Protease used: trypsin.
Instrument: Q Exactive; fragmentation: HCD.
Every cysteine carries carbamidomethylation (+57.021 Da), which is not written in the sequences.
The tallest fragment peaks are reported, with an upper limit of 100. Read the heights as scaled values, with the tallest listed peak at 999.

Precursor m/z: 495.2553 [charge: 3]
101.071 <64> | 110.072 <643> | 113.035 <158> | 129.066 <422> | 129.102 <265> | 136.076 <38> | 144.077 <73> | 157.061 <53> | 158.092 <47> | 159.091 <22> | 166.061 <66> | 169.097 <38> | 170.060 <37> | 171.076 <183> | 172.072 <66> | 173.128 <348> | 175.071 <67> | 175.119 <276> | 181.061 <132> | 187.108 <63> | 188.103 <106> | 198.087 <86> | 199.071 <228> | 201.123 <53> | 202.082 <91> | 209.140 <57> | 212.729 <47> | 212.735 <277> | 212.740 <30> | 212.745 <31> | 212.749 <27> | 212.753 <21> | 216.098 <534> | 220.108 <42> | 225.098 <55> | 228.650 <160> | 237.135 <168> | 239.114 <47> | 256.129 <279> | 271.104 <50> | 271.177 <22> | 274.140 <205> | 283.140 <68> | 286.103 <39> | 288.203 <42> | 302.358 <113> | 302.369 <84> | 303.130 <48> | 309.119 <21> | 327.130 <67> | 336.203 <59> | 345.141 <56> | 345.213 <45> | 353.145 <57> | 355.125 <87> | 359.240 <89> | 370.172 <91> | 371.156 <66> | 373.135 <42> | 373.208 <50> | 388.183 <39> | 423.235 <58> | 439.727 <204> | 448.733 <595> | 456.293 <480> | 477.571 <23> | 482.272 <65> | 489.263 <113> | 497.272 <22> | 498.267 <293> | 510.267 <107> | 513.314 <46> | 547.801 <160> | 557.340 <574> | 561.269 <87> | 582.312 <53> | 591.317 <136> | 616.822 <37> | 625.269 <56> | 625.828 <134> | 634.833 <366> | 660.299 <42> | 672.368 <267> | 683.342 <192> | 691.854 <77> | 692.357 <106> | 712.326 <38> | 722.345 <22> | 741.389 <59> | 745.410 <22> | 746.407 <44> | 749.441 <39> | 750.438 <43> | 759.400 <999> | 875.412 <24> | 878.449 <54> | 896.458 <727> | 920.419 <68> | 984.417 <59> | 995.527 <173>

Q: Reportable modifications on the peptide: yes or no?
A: Negative.

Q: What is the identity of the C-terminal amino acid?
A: R, that is, arginine.

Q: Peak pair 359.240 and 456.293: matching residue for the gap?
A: Measured gap 97.053 versus residue mass 97.053: a match to proline (P).

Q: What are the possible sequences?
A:
  TNSSVVHSDTPAIR [almost certain]

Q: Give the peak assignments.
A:
175.119 y1
288.203 y2
359.240 y3
456.293 y4
228.650 y4++
557.340 y5
672.368 y6
759.400 y7
896.458 y8
448.733 y8++
995.527 y9
498.267 y9++
547.801 y10++
591.317 y11++
634.833 y12++
691.854 y13++
216.098 b2
303.130 b3
158.092 y1-NH3
271.177 y2-NH3
741.389 y7-H2O
878.449 y8-H2O
439.727 y8-H2O++
489.263 y9-H2O++
582.312 y11-H2O++
625.828 y12-H2O++
683.342 y13-NH3++
198.087 b2-H2O
199.071 b2-NH3
286.103 b3-NH3
373.135 b4-NH3
188.103 a2
157.061 internal SS-H2O
169.097 internal PA
175.071 internal SS
187.108 internal SV
202.082 internal NS
209.140 internal VH-CO
225.098 internal HS
237.135 internal VH
256.129 internal SSV-H2O
274.140 internal SSV
336.203 internal VVH
373.208 internal SSVV
388.183 internal NSSV
423.235 internal SVVH
110.072 immonium H
692.357 y13++ 13C

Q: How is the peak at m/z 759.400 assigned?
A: m/z 759.400: y7, the last 7 residues (SDTPAIR), charge 1+.

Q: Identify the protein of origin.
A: Large ribosomal subunit protein uL30 (rpmD, Q5ZYM5), residues 32 to 45.

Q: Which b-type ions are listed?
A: b2 and b3.

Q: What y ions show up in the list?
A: y1, y2, y3, y4, y5, y6, y7, y8, y9, y10, y11, y12 and y13.